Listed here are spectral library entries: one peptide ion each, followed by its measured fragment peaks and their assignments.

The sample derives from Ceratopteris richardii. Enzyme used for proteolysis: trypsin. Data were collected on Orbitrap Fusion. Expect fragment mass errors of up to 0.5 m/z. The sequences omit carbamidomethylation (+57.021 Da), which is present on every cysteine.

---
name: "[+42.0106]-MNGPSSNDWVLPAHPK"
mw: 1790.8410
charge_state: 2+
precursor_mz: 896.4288
x: [329.33,549.26,550.27,559.34,583.30,610.20,620.15,662.54,673.25,691.16,724.50,751.68,752.67,773.21,775.94,777.91,782.83,797.12,801.56,802.58,804.14,804.79,810.32,823.38,852.55,858.29,859.47,860.68,867.25,868.30,868.92,870.23,874.42,878.33,879.20,882.92,886.17,887.08,947.56,957.44,966.50,999.55,1000.53,1005.70,1013.34,1031.41,1046.73,1071.78,1079.53,1081.04,1092.75,1098.80,1100.46,1114.51,1130.42,1158.04,1201.42,1225.78,1233.09,1240.85,1350.53,1520.71,1531.60,1548.56]
i: [208,1000,266,167,159,170,153,421,271,185,262,329,592,245,175,240,202,601,173,262,613,163,592,310,359,167,313,271,159,558,253,208,366,939,771,564,313,396,211,273,232,177,258,181,204,533,377,243,228,178,151,198,392,153,339,152,171,178,181,169,168,170,206,369]
ion: [null,"y5","y5 13C",null,null,null,null,"y6",null,null,"y13++",null,null,null,null,null,null,null,null,null,null,null,"y15++","b15++",null,null,null,null,null,null,null,null,null,null,null,null,null,"p-H2O++","y8",null,null,null,null,null,"b9-H2O","b9",null,null,null,null,null,null,null,null,"b10",null,null,null,null,null,"y12","a14","b14-NH3","b14"]
Estimated confidence: near certain, 99%